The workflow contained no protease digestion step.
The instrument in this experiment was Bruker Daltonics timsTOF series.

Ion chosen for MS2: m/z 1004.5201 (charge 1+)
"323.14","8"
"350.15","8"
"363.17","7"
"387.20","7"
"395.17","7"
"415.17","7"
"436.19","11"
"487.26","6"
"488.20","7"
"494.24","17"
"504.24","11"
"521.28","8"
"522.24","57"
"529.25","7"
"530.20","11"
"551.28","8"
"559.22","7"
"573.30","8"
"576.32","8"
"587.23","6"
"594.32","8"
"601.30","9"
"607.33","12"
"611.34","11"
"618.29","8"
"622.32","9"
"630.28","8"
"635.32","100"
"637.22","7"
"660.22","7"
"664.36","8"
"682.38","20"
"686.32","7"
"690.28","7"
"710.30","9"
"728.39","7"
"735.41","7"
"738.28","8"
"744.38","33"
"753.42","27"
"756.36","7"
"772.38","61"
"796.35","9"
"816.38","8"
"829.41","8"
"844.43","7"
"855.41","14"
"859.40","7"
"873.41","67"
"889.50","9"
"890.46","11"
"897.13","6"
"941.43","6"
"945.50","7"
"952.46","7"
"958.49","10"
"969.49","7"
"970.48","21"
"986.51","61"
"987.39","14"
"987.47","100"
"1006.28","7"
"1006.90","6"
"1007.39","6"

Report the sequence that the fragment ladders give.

The neutral mass calculated from the precursor m/z 1004.5201 and charge 1+ is 1003.513 Da.

y ladder as read from the C-terminus, with water plus a proton (19.018) as the base:
y? 611.34: +592.32 = an open gap
y? 682.38: +71.04 = A
y? 753.42: +71.04 = A
y? 890.46: +137.04 = H
From the final y ion to the whole peptide (MH+): 114.06 = N

b ions: N-terminus first, starting mass one proton (1.007):
b? 323.14: +322.13 = an open gap
b? 522.24: +199.10 = possibly A + Q (order not shown)
b? 635.32: +113.08 = L/I
b? 772.38: +137.06 = H
b? 873.41: +101.03 = T
From the last b ion up to MH+ less water: 113.10 = L/I

Across the two ladders, b 522.24 to the complement of y 611.34: 128.05 = Q

The peptide NHAAQLHTL is the match, with a theoretical mass of 1003.520 Da. The mass differences alone cannot distinguish L from I.

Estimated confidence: confident, 99%
Interpreted peaks: b6+ = 635.32; prec-NH3+ = 987.47; b8+ = 873.41; prec-H2O+ = 986.51; b7+ = 772.38; b5+ = 522.24; a7+ = 744.38; y7+ = 753.42; y6+ = 682.38; a5+ = 494.24; b8-H2O+ = 855.41; a6+ = 607.33; y8+ = 890.46; y5+ = 611.34; b3+ = 323.14; y5-NH3+ = 594.32; b6-NH3+ = 618.29; y6-H2O+ = 664.36; y7-H2O+ = 735.41